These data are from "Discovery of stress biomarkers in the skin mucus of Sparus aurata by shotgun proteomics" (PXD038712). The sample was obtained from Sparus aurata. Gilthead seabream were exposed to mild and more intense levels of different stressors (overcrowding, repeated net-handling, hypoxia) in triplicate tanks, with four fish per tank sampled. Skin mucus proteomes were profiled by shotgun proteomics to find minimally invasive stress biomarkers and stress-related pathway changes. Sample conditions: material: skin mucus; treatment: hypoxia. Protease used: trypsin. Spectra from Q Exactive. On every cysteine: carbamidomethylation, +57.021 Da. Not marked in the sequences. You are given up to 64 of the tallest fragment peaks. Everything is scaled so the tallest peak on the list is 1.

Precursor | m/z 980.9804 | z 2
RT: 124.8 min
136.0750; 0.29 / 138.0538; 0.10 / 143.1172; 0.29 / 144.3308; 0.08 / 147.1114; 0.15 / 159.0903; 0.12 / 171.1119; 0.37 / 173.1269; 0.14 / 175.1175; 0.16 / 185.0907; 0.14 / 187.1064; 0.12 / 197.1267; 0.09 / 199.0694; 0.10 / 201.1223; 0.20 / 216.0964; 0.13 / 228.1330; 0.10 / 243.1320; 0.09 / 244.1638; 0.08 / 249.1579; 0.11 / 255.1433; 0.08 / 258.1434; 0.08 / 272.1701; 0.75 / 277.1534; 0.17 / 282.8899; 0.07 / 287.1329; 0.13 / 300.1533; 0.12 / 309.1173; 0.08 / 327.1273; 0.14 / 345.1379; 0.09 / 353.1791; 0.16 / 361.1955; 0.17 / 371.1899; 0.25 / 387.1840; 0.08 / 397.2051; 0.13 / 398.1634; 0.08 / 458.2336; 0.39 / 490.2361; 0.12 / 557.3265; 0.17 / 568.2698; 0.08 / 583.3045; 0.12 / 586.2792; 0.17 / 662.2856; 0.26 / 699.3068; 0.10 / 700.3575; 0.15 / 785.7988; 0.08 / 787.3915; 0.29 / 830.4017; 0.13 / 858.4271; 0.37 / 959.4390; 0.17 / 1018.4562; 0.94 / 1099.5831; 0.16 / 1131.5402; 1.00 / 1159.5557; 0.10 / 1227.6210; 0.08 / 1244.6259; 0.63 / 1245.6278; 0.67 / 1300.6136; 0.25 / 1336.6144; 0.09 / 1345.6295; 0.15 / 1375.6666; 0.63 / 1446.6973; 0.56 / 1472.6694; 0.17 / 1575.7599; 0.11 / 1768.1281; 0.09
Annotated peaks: 175.12 [y1]; 272.17 [y2]; 458.23 [y4]; 700.36 [y6]; 787.39 [y7]; 858.43 [y8]; 1018.46 [y9]; 1131.54 [y10]; 1244.63 [y11]; 1375.67 [y12]; 1446.70 [y13]; 171.11 [b2]; 300.15 [b3]; 387.18 [b4]; 586.28 [b6]; 830.40 [b8]; 255.14 [y2-NH3]; 568.27 [b6-H2O]; 699.31 [b7-H2O]; 143.12 [a2]; 173.13 [SI-CO internal]; 201.12 [SI internal]; 216.10 [SQ internal]; 243.13 [IE internal]; 287.13 [SQA internal]; 327.13 [ESQ-H2O internal]; 345.14 [ESQ internal]; 1245.63 [y11 isotope]
Top candidate: GIESQAMLLCASIEGEPR (almost certain)
Error: +3.5 ppm
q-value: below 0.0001
Source protein: Tyrosine--tRNA ligase (YARS1, A0A671U9R7)
Protein's organism: Sparus aurata
Neutral mass: 1959.946 Da
Residues whose order the peaks leave open: G1-I2, I13-E14, G15-E16